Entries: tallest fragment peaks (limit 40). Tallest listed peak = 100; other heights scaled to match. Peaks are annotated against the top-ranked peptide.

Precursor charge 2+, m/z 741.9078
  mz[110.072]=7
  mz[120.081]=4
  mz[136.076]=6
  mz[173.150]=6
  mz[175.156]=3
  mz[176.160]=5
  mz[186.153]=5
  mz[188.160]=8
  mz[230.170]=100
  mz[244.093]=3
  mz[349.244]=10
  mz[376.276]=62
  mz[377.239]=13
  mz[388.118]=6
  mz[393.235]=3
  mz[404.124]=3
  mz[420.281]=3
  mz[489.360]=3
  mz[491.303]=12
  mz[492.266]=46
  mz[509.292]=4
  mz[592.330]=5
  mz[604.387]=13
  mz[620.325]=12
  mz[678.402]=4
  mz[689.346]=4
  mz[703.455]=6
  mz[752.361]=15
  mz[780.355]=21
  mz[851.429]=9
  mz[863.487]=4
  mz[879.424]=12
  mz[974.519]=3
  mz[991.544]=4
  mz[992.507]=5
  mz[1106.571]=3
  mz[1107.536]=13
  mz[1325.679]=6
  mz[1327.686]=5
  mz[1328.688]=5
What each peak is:
y1	376.276
y2	491.303
y3	604.387
y4	703.455
y5	863.487
y6	991.544
y7	1106.571
b1	377.239
b2	492.266
b3	620.325
b4	780.355
b5	879.424
b6	992.507
b7	1107.536
y6-NH3	974.519
a1	349.244
a3	592.330
a4	752.361
a5	851.429
int DQ	244.093
int DQC[Carbamidomethyl]	404.124
imm. F	120.081
intact tag	230.170
Interpretation: [TMT6plex]-FDQC[Carbamidomethyl]VLDK[TMT6plex] [0.99]
Modified residues: a TMT 6/10/11-plex tag on the N-terminus, carbamidomethylation on C4 and a TMT 6/10/11-plex tag on K8; Precursor error: +3.8 ppm; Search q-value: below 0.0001; Protein's organism: Mus musculus

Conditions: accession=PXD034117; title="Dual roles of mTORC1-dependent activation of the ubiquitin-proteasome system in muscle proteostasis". Material from Mus musculus was analysed. Proteolysis was carried out with trypsin. Recorded on Q Exactive HF.